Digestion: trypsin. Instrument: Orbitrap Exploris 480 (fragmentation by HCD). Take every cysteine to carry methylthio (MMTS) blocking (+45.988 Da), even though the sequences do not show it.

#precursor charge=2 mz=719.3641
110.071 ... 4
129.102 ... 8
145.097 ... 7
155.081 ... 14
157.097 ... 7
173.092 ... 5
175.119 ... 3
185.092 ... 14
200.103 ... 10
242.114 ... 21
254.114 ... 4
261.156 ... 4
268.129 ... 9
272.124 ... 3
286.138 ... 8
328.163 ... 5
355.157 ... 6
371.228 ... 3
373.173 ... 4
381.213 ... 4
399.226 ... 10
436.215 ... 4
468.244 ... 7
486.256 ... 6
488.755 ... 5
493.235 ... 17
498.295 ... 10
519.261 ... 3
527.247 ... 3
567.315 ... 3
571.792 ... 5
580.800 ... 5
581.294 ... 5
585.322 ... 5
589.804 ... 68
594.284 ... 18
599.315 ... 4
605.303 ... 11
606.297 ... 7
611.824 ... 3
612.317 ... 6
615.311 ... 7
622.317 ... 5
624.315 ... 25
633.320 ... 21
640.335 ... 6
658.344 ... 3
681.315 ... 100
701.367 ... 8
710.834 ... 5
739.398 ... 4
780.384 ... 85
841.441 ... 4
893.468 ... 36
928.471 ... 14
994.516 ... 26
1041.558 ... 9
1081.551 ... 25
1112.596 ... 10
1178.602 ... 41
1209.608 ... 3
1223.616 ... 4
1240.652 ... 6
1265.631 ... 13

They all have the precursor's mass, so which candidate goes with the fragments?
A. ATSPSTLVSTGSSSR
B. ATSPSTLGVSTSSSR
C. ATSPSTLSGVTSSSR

Chosen: A (ATSPSTLVSTGSSSR). Matched b and y ions by option: 15 for A, 12 for B and 12 for C.

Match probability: 99%
Peaks accounted for:
145.097,a2
155.081,b2-H2O
157.097,SP-CO internal
173.092,b2
175.119,y1
185.092,SP internal
242.114,b3-H2O
254.114,SPS-H2O internal
268.129,TSP-H2O internal
272.124,SPS internal
286.138,TSP internal
373.173,TSPS internal
399.226,PSTL internal
436.215,y4
488.755,y10-H2O++
493.235,y5
498.295,PSTLV internal
527.247,b6-H2O
580.800,y12-H2O++
581.294,y12-NH3++
585.322,PSTLVS internal
589.804,y12++
594.284,y6
624.315,y13-H2O++
633.320,y13++
640.335,b7-H2O
658.344,b7
681.315,y7
739.398,b8-H2O
780.384,y8
893.468,y9
994.516,y10
1081.551,y11
1178.602,y12
1265.631,y13